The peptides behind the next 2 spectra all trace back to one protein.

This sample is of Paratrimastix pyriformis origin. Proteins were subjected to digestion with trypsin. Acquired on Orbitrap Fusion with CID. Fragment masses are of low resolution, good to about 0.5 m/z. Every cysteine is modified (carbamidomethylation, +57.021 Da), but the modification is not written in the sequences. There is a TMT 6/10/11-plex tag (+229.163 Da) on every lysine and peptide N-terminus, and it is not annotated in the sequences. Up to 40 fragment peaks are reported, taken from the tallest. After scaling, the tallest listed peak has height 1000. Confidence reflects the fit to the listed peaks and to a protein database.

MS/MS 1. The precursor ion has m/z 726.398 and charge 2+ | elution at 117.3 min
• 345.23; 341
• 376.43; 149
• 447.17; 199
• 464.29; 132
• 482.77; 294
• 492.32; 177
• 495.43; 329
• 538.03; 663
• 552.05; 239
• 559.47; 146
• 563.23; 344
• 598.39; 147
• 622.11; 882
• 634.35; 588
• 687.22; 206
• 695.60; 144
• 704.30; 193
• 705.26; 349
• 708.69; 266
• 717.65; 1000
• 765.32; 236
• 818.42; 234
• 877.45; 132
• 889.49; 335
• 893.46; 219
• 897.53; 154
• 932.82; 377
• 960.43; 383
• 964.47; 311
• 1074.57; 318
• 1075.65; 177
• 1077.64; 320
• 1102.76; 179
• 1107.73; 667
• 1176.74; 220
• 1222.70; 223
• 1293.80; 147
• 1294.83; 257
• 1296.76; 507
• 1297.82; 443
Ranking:
* DFAAMQALVTR 0.99
Peak identities: 559.47 is y5 | 687.22 is y6 | 818.42 is y7 | 889.49 is y8 | 960.43 is y9 | 1107.73 is y10 | 345.23 is b1 | 492.32 is b2 | 563.23 is b3 | 634.35 is b4 | 765.32 is b5 | 893.46 is b6 | 964.47 is b7 | 1077.64 is b8 | 1176.74 is b9 | 464.29 is a2 | 717.65 is p-H2O++

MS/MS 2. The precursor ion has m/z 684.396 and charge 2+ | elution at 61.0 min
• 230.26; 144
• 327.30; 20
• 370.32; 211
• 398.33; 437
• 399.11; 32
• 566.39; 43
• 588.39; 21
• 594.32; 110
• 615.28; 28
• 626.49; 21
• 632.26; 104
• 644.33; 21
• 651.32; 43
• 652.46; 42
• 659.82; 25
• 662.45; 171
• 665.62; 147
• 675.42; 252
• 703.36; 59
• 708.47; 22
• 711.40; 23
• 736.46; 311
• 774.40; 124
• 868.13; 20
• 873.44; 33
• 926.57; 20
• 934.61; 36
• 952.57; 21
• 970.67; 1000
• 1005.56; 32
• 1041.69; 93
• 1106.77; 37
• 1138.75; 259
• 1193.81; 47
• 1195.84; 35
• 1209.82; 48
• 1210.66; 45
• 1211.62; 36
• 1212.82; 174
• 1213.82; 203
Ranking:
* PAPVAAPTATSR 0.99
Peak identities: 632.26 is y6 | 703.36 is y7 | 774.40 is y8 | 873.44 is y9 | 970.67 is y10 | 1041.69 is y11 | 327.30 is b1 | 398.33 is b2 | 594.32 is b4 | 665.62 is b5 | 736.46 is b6 | 934.61 is b8 | 1005.56 is b9 | 1106.77 is b10 | 1193.81 is b11 | 615.28 is y6-NH3 | 952.57 is y10-H2O | 370.32 is a2 | 566.39 is a4 | 708.47 is a6 | 675.42 is p-H2O++

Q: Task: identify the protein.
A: Narbonolide/10-deoxymethynolide synthase PikA1 (PAPYR_8948, A0ABQ8U9J5).